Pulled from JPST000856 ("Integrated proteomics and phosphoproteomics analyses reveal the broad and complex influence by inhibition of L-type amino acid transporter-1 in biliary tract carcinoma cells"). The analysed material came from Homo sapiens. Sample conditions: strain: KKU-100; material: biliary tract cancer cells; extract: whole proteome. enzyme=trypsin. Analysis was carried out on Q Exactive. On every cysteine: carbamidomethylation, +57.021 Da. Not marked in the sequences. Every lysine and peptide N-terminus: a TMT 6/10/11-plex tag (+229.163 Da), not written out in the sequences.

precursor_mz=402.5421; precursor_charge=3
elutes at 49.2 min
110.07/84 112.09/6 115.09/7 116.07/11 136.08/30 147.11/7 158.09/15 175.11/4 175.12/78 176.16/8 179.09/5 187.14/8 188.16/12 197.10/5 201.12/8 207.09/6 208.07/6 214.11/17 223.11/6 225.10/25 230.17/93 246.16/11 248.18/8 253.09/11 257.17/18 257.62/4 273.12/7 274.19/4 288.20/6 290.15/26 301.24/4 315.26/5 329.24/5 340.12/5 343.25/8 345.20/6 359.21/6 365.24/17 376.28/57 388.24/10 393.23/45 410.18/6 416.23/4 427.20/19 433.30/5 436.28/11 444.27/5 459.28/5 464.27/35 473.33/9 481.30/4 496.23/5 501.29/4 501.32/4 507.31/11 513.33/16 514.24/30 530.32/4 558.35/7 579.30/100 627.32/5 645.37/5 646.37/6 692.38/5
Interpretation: YADLSHN(+0.98)R
Confidence in the match: 99%
Theoretical neutral mass: 1204.6039 Da
Error: +0.4 ppm
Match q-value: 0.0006
Order not shown by the fragments: none
Labelled peaks: 579.30 [b3]; 230.17 [cleaved tag]; 110.07 [immonium H]; 175.12 [y1]; 393.23 [b1]; 464.27 [b2]; 136.08 [immonium Y]; 514.24 [y4]; 290.15 [y2]; 225.10 [int. SH]; 427.20 [y3]; 214.11 [y3^2]; 365.24 [a1]; 158.09 [y1-NH3]; 436.28 [a2]; 253.09 [int. HN(+0.98)]; 201.12 [int. LS]; 273.12 [y2-NH3]; 207.09 [int. SH-H2O]; 112.09 [immonium R-NH3]; 410.18 [y3-NH3]; 197.10 [int. SH-CO]; 627.32 [y5]; 496.23 [y4-H2O]; 340.12 [int. SHN(+0.98)]; 692.38 [b4]; 257.62 [y4^2]